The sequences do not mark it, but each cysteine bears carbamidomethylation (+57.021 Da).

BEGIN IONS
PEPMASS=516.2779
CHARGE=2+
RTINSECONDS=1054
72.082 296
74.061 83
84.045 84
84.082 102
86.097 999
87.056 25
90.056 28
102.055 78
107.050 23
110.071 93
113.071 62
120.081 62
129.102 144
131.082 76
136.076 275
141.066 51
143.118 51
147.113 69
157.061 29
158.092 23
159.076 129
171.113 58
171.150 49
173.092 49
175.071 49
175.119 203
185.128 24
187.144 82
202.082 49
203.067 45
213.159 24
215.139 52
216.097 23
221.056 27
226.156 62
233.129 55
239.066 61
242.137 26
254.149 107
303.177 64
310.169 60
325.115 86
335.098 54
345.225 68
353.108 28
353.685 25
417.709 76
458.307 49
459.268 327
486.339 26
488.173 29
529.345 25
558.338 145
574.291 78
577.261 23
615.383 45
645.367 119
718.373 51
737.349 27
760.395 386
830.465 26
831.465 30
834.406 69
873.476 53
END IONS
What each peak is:
175.119 → y1+
303.177 → y3+
459.268 → y5+
558.338 → y6+
645.367 → y7+
760.395 → y8+
873.476 → y9+
159.076 → b2+
158.092 → y1-NH3+
141.066 → b2-H2O+
254.149 → b3-H2O+
131.082 → a2+
143.118 → int(VA-CO)
171.113 → int(VA)
175.071 → int(DS-CO)
187.144 → int(TL-CO)
203.067 → int(DS)
215.139 → int(TL)
72.082 → imm(V)
74.061 → imm(T)
86.097 → imm(L/I)
Shortlist:
* GTLDSVGVAGR 0.99
Elemental formula: C42H74N14O16
Calculated mass: 1030.5407 Da
Precursor mass error: +0.5 ppm
Matched intensity: 59%
Protein: Small ribosomal subunit protein uS12 (rpsL, Q1D779)
Residues: 100-110
Protein's organism: Myxococcus xanthus
Order not fixed by the main ion series: G1-T2, G7-V8, A9-G10

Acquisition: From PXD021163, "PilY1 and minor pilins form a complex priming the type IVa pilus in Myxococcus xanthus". The sample was taken from Myxococcus xanthus DK 1622. The sample: strain: DK1622 derivative. Proteolysis was carried out with trypsin. The mass spectrometer used for acquisition was Q Exactive.